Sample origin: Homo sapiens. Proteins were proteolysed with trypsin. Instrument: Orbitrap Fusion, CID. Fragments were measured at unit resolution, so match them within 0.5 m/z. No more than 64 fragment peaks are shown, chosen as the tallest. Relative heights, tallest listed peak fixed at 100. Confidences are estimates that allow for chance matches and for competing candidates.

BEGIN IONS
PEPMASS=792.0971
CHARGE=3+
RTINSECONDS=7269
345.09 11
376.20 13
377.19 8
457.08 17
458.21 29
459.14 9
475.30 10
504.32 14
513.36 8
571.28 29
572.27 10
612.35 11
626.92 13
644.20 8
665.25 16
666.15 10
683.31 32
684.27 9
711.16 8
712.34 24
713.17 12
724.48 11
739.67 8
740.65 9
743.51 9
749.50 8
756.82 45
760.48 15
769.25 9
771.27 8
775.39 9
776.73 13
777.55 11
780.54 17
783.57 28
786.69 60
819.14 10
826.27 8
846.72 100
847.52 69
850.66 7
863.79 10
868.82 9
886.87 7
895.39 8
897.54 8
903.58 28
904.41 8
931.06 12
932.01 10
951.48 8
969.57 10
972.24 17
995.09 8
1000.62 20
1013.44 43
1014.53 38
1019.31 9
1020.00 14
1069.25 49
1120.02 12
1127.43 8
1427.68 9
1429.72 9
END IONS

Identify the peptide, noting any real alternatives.
HTVTMIPGDGIGPELMLHVK(+229.16) (confidence 0.99)

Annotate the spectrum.
376.20 -> y1, 458.21 -> y2-NH3, 459.14 -> y2-NH3 13C, 475.30 -> y2, 513.36 -> y12+++, 612.35 -> y3, 626.92 -> y9++, 665.25 -> b6-H2O, 683.31 -> b6 or y10++, 712.34 -> y11++, 780.54 -> b7, 846.72 -> y14++, 951.48 -> y6-H2O, 969.57 -> y6, 1019.31 -> y17++

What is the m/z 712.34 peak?
The m/z 712.34 peak is y11++, meaning the last 11 residues (GIGPELMLHVK), charge 2+.

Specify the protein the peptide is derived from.
Isocitrate dehydrogenase [NAD] subunit gamma, mitochondrial (IDH3G, P51553), residues 55 to 74.

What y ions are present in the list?
y1, y2, y3, y6, y9, y11, y12, y14 and y17.